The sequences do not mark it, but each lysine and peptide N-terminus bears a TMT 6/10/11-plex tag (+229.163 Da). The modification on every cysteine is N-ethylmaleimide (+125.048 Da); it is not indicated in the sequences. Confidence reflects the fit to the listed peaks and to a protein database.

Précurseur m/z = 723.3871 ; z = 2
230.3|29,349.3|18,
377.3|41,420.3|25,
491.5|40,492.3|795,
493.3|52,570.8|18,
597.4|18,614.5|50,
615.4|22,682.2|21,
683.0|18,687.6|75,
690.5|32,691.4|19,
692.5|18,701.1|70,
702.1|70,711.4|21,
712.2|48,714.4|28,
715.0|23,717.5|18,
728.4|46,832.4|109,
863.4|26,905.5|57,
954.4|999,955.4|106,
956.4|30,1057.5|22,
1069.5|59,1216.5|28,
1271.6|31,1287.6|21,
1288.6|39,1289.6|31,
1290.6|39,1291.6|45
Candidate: FDPENPQTLR, 0.99
Mods: only the fixed ones
Formula: C61[13C]4H101N16[15N]O20
Calculated monoisotopic mass: 1444.7513 Da
Precursor error: +5.7 ppm
Backbone bonds with an ion: 6 of 9
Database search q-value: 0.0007
From protein: RNA-binding protein with multiple splicing 2 (Rbpms2, Q8VC52)
Residues: 87-96
Organism: Mus musculus
Order not shown by the fragments: P3-E4, P6-Q7, T8-L9
Labelled peaks: 349.3 is a1; 377.3 is b1; 420.3 is y7-18^2+; 492.3 is b2; 493.3 is b2 iso1; 711.4 is y6-17; 714.4 is precursor-18^2+; 728.4 is y6; 832.4 is b5; 954.4 is y8; 955.4 is y8 iso1; 1057.5 is b7; 1069.5 is y9; 1271.6 is b9

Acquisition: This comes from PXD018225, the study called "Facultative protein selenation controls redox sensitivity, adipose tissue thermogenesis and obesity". The biological material was derived from Mus musculus. Enzymatic digestion was performed using trypsin. Data were collected with CID fragmentation on LTQ Orbitrap Velos. The fragment scans are low resolution (about ±0.5 m/z).